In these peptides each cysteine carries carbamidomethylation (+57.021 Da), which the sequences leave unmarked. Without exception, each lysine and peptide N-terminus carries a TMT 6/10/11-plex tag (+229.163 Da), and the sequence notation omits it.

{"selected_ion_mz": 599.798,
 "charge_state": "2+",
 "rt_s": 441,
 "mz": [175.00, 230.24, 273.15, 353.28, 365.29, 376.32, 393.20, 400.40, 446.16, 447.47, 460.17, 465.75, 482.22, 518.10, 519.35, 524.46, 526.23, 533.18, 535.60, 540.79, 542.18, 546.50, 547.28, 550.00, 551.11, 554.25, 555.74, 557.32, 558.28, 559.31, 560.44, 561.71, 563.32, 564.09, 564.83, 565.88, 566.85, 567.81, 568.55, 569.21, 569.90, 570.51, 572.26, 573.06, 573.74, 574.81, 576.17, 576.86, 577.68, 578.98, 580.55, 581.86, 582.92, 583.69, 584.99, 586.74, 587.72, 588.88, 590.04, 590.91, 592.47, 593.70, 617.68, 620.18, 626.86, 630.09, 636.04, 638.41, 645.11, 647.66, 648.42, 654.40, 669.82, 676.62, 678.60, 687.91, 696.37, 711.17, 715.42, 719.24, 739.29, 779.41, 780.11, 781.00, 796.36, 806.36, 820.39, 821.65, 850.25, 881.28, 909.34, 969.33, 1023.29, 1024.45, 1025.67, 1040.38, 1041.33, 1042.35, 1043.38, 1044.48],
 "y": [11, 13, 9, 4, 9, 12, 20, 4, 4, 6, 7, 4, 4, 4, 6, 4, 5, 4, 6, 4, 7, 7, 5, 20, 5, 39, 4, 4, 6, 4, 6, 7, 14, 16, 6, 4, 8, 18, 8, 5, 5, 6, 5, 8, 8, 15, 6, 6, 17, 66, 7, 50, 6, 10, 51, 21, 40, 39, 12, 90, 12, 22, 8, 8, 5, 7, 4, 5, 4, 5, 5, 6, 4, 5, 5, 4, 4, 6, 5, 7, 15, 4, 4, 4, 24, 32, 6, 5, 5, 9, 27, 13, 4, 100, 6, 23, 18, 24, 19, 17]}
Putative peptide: YWCGIDR [95%]
Mods: only the fixed ones | Chemical formula: C51[13C]4H80N13[15N]O14S | Calculated mass: 1197.5804 Da | Protein: CMRF35-like molecule 9 (Cd300lg, Q1ERP8) | Position in protein: 104-110 | Taxon: Mus musculus | Measured neutral mass: 1197.581 Da | Order not fixed by the main ion series: none
Explained peaks:
175.00 y1
460.17 y4
620.18 y5
806.36 y6
393.20 b1
739.29 b3
796.36 b4
909.34 b5
1024.45 b6
273.15 y2-NH3
365.29 a1
590.91 parent-H2O²⁺

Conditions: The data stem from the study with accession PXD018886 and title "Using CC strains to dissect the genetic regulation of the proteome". Taxon: Mus musculus. The digestion used trypsin. Instrument and fragmentation method: Orbitrap Fusion Lumos, CID. Fragments were measured at unit resolution, so match them within 0.5 m/z.